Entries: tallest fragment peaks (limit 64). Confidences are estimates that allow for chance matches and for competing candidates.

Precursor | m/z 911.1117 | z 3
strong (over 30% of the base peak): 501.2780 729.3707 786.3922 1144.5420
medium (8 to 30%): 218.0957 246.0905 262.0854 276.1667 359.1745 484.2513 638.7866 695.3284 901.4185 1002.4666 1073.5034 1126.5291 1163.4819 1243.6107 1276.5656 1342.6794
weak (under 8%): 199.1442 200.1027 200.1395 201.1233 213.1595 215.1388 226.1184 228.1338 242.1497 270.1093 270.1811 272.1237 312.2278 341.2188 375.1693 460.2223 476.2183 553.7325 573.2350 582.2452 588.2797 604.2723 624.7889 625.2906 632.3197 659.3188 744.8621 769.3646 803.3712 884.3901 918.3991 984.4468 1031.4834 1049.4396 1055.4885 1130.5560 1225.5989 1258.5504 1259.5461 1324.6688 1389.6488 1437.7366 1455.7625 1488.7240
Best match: NMITGAAQM(ox)DGGILVVAATDGPMPQTR
Certainty: 0.75
Lower-ranked matches: NM(ox)ITGAAQMDGGILVVAATDGPMPQTR - 0.25
Localization is not certain.
From protein: Elongation factor Tu (tuf, B6ENS0)
Organism: Aliivibrio salmonicida
Precursor neutral mass: 2730.313 Da
Interpreted peaks for the leading candidate: 276.1667 y2 | 501.2780 y4 | 632.3197 y5 | 729.3707 y6 | 786.3922 y7 | 901.4185 y8 | 1002.4666 y9 | 1073.5034 y10 | 1144.5420 y11 | 1243.6107 y12 | 1342.6794 y13 | 1455.7625 y14 | 246.0905 b2 | 359.1745 b3 | 460.2223 b4 | 588.2797 b6 | 659.3188 b7 | 1049.4396 b10 | 1163.4819 b12 | 1276.5656 b13 | 1389.6488 b14 | 1488.7240 b15 | 484.2513 y4-17 | 884.3901 y8-17 | 1055.4885 y10-18 | 1126.5291 y11-18 | 1225.5989 y12-18 | 1324.6688 y13-18 | 769.3646 b8-18 | 1258.5504 b13-18 | 1259.5461 b13-17 | 218.0957 a2 | 199.1442 int(VV) | 200.1027 int(AQ) | 213.1595 int(LV) | 215.1388 int(IT) | 226.1184 int(PQ) | 228.1338 int(GGI) | 242.1497 int(VAA) | 270.1093 int(DGP) | 270.1811 int(VVA) | 312.2278 int(LVV) | 341.2188 int(GGIL)

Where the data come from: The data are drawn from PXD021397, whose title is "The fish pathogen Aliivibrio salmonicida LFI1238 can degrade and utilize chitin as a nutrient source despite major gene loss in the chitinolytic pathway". The sample originates from Aliivibrio salmonicida LFI1238. Experimental condition: strain: LFI1238; medium: minimal medium with 1% beta-chitin as sole carbon source; time: mid-exponential phase. enzyme=trypsin. Acquired on Q Exactive with HCD.